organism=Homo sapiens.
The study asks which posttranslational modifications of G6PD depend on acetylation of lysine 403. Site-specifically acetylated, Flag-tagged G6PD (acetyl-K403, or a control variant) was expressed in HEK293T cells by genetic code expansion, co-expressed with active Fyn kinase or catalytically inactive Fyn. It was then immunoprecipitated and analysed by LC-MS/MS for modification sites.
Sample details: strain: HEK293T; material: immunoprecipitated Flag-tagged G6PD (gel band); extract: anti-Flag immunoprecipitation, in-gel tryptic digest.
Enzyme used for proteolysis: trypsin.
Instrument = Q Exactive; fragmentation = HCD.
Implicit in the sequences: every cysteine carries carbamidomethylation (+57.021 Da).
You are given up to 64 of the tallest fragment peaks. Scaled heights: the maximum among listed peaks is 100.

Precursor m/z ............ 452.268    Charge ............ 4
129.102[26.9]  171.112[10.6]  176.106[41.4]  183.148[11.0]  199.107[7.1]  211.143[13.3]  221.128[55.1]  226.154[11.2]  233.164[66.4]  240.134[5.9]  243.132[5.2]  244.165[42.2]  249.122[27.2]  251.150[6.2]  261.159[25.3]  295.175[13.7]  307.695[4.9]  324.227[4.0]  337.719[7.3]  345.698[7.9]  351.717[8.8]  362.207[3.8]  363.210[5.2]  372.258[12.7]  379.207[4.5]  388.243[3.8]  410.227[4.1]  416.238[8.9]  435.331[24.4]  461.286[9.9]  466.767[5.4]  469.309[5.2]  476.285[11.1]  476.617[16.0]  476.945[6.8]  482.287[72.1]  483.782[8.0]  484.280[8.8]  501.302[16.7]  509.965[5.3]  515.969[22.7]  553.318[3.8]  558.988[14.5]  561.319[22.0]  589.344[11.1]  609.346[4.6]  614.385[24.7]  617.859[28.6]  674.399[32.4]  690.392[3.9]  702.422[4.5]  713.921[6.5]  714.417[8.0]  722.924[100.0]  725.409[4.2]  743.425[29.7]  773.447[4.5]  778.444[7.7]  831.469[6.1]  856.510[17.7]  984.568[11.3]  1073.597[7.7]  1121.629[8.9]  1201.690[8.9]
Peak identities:
m/z 722.924: y12(2+)
m/z 482.287: y12(3+)
m/z 233.164: a2
m/z 221.128: internal FT-CO
m/z 244.165: y2
m/z 674.399: y11(2+)
m/z 743.425: y6
m/z 617.859: y10(2+)
m/z 249.122: internal FT
m/z 129.102: y1-H2O
m/z 261.159: b2
m/z 614.385: y5
m/z 515.969: y13(3+)
m/z 561.319: y9(2+)
m/z 856.510: y7
m/z 501.302: y4
m/z 211.143: internal PL
m/z 372.258: y3
m/z 984.568: y8
m/z 226.154: y2-H2O
m/z 589.344: internal PLLHQ
m/z 183.148: internal PL-CO
m/z 171.112: internal TP-CO
m/z 461.286: internal PLLH
m/z 1121.629: y9
m/z 484.280: y8-H2O(2+)+i
m/z 483.782: y8-H2O(2+)
m/z 714.417: y12-NH3(2+)
m/z 199.107: internal TP
m/z 713.921: y12-H2O(2+)
m/z 251.150: internal LH
m/z 466.767: b8-H2O(2+)
m/z 243.132: internal IE
m/z 363.210: y6-H2O(2+)
m/z 307.695: y5(2+)
m/z 609.346: y10-NH3(2+)
m/z 773.447: y13(2+)
m/z 702.422: internal PLLHQI
m/z 379.207: internal LHQ
m/z 725.409: y6-H2O
m/z 324.227: internal PLL
m/z 362.207: b3
Likeliest peptide: IFTPLLHQIELEKPK, probability 0.99
Share of listed intensity explained: 78%
Protein match: Glucose-6-phosphate 1-dehydrogenase (G6PD, P11413)
Taxon: Homo sapiens